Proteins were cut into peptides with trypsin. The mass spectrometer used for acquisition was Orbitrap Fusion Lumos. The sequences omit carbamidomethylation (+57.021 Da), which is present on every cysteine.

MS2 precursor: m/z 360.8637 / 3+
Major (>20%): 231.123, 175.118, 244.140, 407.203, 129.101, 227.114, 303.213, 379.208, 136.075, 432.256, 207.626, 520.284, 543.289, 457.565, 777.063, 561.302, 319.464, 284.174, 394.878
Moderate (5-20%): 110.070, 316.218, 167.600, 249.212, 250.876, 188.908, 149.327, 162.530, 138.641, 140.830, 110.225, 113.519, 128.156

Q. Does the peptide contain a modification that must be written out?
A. No, there is none to report.

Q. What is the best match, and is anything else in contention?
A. SRYIEEKR 99%

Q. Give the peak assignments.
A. {"y1": 175.12, "y2": 303.21, "y3": 432.26, "y4": 561.30, "b2": 244.14, "b3": 407.20, "b4": 520.28, "y3-H2O++": 207.63, "y4-H2O": 543.29, "b2-NH3": 227.11, "a3": 379.21, "imm(Y)": 136.08}

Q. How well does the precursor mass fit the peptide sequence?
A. The error is -2.9 ppm relative to the theoretical m/z of 360.8647.

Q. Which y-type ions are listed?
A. y1, y2, y3 and y4.